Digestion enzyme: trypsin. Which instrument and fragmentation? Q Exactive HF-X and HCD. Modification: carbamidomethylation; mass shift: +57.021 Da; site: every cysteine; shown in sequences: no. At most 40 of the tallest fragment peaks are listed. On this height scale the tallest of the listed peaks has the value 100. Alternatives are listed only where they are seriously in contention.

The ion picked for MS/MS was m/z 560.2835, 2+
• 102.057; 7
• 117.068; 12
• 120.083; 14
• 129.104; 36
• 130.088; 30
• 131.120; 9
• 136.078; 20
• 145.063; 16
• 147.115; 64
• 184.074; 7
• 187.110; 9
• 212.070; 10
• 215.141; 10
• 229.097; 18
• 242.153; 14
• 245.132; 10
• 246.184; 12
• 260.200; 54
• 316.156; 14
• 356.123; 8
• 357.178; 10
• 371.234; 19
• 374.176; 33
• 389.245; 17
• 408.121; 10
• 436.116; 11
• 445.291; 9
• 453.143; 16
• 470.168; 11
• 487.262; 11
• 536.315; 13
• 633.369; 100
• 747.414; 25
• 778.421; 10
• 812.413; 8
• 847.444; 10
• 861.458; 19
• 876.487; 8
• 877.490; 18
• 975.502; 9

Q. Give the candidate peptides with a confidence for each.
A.
* GSNNNPFEIK (near certain)

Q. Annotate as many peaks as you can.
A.
102.057: imm. E
117.068: a2
120.083: imm. F
129.104: y1-H2O
130.088: y1-NH3
145.063: b2
147.115: y1
229.097: NN internal
245.132: PF internal
260.200: y2
356.123: b4-NH3
371.234: y3-H2O
374.176: PFE internal
389.245: y3
470.168: b5-NH3
487.262: PFEI internal
536.315: y4
633.369: y5
747.414: y6
861.458: y7
975.502: y8

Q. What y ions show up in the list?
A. y1, y2, y3, y4, y5, y6, y7 and y8.

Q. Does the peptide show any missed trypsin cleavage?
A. The peptide contains none.

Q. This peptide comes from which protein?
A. Protein DltD (dltD, A0AAW8RDK0, Carnobacterium divergens), residues 258 to 267.

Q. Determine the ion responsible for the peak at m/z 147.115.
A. The ion at m/z 147.115 is y1, corresponding to the last residue (K), charge 1+.